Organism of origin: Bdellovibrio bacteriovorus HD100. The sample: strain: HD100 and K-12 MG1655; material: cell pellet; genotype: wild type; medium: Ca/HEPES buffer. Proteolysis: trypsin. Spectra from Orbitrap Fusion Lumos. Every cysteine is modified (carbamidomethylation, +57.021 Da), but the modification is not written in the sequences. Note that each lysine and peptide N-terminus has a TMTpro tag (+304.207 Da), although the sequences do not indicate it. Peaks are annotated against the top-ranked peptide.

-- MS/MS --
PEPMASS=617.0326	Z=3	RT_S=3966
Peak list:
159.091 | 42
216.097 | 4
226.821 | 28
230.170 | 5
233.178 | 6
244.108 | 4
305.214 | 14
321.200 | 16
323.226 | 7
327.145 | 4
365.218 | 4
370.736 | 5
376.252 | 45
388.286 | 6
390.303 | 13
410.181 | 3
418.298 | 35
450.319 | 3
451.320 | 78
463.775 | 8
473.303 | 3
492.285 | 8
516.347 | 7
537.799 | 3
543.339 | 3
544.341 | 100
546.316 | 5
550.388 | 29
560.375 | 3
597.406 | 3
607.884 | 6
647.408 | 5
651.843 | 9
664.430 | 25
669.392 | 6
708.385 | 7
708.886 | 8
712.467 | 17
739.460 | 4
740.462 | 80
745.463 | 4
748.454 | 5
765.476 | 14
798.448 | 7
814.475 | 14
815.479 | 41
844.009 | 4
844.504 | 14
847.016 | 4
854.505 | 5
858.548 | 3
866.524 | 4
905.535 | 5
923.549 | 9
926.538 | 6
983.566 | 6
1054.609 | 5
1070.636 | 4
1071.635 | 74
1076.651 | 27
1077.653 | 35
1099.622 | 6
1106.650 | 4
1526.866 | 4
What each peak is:
- 159.091: imm(W)
- 216.097: int(TN)
- 244.108: int(WG)
- 305.214: tag ion
- 365.218: int(PAPV)
- 376.252: b_1
- 451.320: y_1
- 473.303: b_2
- 516.347: a_3
- 544.341: b_3
- 546.316: y_7-18(2+)
- 550.388: y_2
- 647.408: y_3-17
- 664.430: y_3
- 712.467: a_5
- 740.462: b_5
- 748.454: y_4-17
- 765.476: y_4
- 866.524: y_5
- 905.535: y_6-18
- 923.549: y_6
- 926.538: b_6
- 983.566: b_7
Best match: APAPVWGTTNVK (confidence 99%)
Mods: only the fixed ones | Calculated mass: 1848.0755 Da | Explained intensity: 53% | Cleavages seen: 10 of 11 | Protein match: GTPase Der (engA, Q6MLR3) | Location: 376-387 | Measured neutral mass: 1848.076 Da | Order not shown by the fragments: P4-V5